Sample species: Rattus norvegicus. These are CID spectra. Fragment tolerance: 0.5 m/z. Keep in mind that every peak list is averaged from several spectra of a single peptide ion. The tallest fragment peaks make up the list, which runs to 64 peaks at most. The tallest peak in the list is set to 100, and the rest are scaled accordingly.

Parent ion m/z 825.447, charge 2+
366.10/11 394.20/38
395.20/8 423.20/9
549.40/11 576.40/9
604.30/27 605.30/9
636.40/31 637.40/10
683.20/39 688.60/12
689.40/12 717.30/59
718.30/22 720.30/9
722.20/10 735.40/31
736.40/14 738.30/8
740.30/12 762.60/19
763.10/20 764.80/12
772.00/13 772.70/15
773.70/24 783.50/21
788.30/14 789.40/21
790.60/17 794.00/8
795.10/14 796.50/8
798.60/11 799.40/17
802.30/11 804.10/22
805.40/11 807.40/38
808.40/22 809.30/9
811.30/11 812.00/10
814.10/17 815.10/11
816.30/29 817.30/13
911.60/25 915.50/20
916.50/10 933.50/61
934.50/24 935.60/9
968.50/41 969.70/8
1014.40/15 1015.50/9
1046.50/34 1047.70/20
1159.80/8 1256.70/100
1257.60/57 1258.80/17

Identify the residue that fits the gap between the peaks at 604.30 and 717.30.
The two peaks differ by 113.00; this matches leucine or isoleucine (L/I), residue mass 113.08.

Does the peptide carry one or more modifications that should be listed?
Yes, this peptide carries cyclised carbamidomethylation on C1 and carbamidomethylation on C11.

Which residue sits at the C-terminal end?
Arginine, i.e. R.

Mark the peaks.
549.40 is y4 | 636.40 is y5 | 735.40 is y6 | 933.50 is y8 | 1046.50 is y9 | 1159.80 is y10 | 1256.70 is y11 | 394.20 is b3 | 604.30 is b5 | 717.30 is b6 | 915.50 is b8 | 366.10 is a3 | 689.40 is a6 | 395.20 is b3 isotope | 605.30 is b5 isotope | 637.40 is y5 isotope | 736.40 is y6 isotope | 934.50 is y8 isotope | 1047.70 is y9 isotope | 1257.60 is y11 isotope

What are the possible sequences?
C[+39.9949]LHPLLVVVSC[+57.0215]LTR (confident, 99%)